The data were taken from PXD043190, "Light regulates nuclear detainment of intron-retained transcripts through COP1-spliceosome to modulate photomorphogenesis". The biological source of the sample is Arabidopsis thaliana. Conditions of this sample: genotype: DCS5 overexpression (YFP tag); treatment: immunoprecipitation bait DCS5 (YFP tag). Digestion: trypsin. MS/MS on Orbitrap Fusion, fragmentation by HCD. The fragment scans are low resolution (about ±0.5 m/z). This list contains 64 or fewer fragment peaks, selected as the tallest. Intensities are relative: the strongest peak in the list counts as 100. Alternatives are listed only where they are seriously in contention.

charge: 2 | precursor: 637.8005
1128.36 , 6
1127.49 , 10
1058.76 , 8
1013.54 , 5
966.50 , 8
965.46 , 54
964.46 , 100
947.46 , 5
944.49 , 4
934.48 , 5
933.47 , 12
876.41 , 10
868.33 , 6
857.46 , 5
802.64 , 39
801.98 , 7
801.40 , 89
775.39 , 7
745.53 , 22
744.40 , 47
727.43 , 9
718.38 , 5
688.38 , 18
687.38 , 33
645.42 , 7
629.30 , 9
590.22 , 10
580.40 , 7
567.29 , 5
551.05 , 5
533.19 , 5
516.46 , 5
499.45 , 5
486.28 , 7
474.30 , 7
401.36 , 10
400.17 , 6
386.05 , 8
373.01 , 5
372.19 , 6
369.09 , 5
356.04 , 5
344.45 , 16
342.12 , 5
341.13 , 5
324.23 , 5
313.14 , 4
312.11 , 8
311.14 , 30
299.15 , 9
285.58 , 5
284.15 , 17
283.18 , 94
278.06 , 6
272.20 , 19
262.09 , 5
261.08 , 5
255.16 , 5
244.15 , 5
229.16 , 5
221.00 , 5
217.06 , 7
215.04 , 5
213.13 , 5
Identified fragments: y2 +PR at 272.20, y3 +N at 386.05, y4 +F at 533.19, y5 +G at 590.22, y6 +P at 687.38, y6²⁺ at 344.45, y7 +G at 744.40, y8 +G at 801.40, y8²⁺ at 401.36, y9 +Y at 964.46, y10 +Y at 1127.49, b2 +FY at 311.14, b3 +Y at 474.30, y2-NH3 at 255.16, y7-NH3 at 727.43, y9-NH3 at 947.46, a2 at 283.18, y6 M+1 at 688.38, y7 M+1 at 745.53, y9 M+1 at 965.46, y10 M+1 at 1128.36
ID: FYYGGPGFNPR, very strong
PTMs: none | Chemical formula: C62H79N15O15 | Mass error: -1.2 ppm | Share of listed intensity explained: 66% | Cleavages seen: 9 of 10 | Stretches of unproven order: P10-R11